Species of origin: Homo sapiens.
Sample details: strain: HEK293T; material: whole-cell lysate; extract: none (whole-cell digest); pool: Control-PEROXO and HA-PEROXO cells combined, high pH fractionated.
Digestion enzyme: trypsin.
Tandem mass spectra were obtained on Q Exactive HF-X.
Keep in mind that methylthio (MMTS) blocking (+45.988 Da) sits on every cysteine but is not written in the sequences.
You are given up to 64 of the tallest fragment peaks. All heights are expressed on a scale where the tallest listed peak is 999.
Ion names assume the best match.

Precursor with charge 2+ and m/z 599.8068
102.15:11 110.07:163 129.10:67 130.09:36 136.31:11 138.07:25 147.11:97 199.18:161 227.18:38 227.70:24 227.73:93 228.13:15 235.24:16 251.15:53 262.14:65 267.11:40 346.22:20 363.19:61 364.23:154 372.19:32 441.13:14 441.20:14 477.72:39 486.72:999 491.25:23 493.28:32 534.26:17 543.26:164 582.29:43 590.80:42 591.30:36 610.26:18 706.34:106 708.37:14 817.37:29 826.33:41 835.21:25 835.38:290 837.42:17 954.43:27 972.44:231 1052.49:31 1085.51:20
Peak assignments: 110.07 imm. H, 129.10 y1-H2O, 130.09 y1-NH3, 147.11 y1, 199.18 a2, 227.18 b2, 251.15 internal LH, 262.14 y2, 267.11 internal HE, 346.22 b3-H2O, 363.19 y3, 364.23 b3, 477.72 y8-H2O 2+, 486.72 y8 2+, 491.25 y4, 493.28 b4, 534.26 y9-H2O 2+, 543.26 y9 2+, 590.80 p-H2O 2+, 591.30 p-NH3 2+, 706.34 y6, 708.37 b6, 817.37 y7-H2O, 835.38 y7, 954.43 y8-H2O, 972.44 y8, 1052.49 b9, 1085.51 y9
Peptide: ILHENTQTDK (confidence 99%)
PTMs: none | Formula: C50H83N15O19 | Theoretical neutral mass: 1197.5990 Da | Precursor mass error: +0.1 ppm | Explained intensity: 88% | Bond coverage: 8 of 9 | Taxon: Homo sapiens | Order not shown by the fragments: N5-T6